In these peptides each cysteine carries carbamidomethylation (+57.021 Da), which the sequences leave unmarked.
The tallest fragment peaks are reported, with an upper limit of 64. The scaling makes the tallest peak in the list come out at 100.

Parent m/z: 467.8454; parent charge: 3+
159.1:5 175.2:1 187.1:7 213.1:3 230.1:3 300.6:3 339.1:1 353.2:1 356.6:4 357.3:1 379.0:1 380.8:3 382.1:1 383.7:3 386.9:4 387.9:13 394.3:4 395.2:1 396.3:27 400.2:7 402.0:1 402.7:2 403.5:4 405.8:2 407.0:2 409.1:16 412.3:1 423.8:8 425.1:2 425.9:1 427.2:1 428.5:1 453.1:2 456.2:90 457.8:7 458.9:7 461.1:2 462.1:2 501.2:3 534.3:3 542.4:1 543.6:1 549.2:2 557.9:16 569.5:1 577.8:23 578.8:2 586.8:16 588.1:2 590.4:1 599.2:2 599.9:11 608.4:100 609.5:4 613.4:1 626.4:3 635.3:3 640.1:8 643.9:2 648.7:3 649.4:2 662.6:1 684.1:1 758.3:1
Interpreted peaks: 396.3 is b5^2+, 456.2 is y4-H3PO4
Match: RYIY[Phospho]DGS[Phospho]PDR 50%; or RY[Phospho]IYDGS[Phospho]PDR 40%
Same sequence; the site is what is uncertain.
Neutral mass: 1400.514 Da

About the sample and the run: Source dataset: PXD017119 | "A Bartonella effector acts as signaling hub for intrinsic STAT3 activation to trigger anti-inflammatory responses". Taxonomy: Mus musculus. Reduction/alkylation, Lys-C and trypsin digestion, C18 desalting, TiO2 phosphopeptide enrichment, LC-MS/MS on LTQ Orbitrap Elite. Experimental condition: strain: JAWS II; extract: TiO2 phosphopeptide enrichment. Which instrument? LTQ Orbitrap Elite. The fragment scans are low resolution (about ±0.5 m/z).